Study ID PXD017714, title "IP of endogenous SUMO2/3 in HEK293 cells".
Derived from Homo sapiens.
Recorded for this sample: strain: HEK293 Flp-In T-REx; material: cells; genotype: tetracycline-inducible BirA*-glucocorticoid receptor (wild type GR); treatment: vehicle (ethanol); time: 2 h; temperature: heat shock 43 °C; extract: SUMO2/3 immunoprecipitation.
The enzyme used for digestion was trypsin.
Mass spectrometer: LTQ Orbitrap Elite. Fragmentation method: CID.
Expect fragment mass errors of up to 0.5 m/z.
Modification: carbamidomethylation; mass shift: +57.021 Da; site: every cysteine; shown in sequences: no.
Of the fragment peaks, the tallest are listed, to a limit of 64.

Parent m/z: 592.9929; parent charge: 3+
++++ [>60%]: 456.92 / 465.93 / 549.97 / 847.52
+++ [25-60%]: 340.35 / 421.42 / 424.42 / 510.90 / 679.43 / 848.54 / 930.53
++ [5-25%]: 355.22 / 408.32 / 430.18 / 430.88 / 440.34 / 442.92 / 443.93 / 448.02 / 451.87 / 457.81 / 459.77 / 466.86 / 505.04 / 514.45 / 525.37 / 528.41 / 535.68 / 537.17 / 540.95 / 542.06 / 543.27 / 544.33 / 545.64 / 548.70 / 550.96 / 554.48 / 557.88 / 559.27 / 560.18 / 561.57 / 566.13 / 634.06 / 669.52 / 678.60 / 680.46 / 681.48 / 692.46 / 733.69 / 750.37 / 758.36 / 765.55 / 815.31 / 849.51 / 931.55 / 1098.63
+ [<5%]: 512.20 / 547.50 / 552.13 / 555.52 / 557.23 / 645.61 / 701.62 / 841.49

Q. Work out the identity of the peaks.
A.
y7(2+) 340.35
y9(2+) 424.42
b8(2+) 430.18
y4 440.34
b9-H2O(2+) 456.92
y10(2+) 459.77
b9(2+) 465.93
b10(2+) 514.45
b11-H2O(2+) 540.95
b11(2+) 549.97
b13(2+) 634.06
b14(2+) or y15-H2O(2+) 669.52
y15(2+) 678.60
y7 679.43
y7 iso1 680.46
y8 750.37
b7 758.36
b8-H2O 841.49
y9 847.52
y9 iso1 848.54
b9 930.53
b9 iso1 931.55
b11 1098.63

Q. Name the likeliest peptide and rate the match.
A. HRQPPAATAPAPAAPAPR, 0.99

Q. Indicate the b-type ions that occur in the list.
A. b7, b8, b9, b10, b11 and b13.

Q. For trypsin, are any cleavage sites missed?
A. Missed cleavage count: 1; located after R2.

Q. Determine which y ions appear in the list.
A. y4, y7, y8, y9, y10 and y15.

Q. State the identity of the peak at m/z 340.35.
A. It is y7(2+) at m/z 340.35: the last 7 residues (PAAPAPR), charge 2+.